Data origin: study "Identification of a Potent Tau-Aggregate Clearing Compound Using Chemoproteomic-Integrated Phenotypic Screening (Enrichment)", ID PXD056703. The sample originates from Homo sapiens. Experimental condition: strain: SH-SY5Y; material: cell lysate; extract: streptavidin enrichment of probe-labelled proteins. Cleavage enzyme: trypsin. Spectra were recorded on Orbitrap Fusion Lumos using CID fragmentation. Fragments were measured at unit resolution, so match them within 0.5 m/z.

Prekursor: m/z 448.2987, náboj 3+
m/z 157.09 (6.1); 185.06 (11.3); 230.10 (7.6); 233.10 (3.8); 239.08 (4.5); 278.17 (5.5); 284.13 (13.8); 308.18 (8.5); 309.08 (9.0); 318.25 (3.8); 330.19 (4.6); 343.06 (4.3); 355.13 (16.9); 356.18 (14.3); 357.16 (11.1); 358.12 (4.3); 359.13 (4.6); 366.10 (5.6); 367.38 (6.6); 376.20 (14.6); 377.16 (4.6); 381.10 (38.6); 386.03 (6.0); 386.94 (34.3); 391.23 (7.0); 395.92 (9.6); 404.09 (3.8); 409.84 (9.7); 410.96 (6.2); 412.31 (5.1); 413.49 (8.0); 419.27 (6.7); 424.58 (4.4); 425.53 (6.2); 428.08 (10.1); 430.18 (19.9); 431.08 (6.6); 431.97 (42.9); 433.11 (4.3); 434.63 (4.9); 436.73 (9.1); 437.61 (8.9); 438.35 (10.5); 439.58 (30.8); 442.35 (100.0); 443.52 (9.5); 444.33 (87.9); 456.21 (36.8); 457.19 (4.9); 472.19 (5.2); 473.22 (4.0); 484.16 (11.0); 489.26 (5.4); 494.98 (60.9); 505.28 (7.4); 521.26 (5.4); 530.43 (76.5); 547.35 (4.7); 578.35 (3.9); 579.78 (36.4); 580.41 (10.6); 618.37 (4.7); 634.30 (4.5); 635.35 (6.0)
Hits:
* ALVATPGK[+229.1629]K[+229.1629] (prob. 0.99)
Formula: C56[13C]8H113N13[15N]2O15 | Calculated mass: 1341.8750 Da | Explained intensity: 56% | Bonds covered: 6 of 8 | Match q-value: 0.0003 | Protein match: Nucleolin (NCL, P19338) | Measured neutral mass: 1341.874 Da | Residues the ladder does not order: A1-L2, G7-K8
Explained peaks: parent-H2O³⁺ = 442.35 | y4²⁺ = 444.33 | y6²⁺ = 530.43 | y5²⁺ = 494.98 | b5 = 456.21 | y7²⁺ = 579.78 | y7³⁺ = 386.94 | b4 = 355.13 | y1 = 376.20 | b3 = 284.13 | b2 = 185.06 | b8²⁺ = 484.16 | y3²⁺ = 395.92 | a2 = 157.09 | b5+i = 457.19 | y1+i = 377.16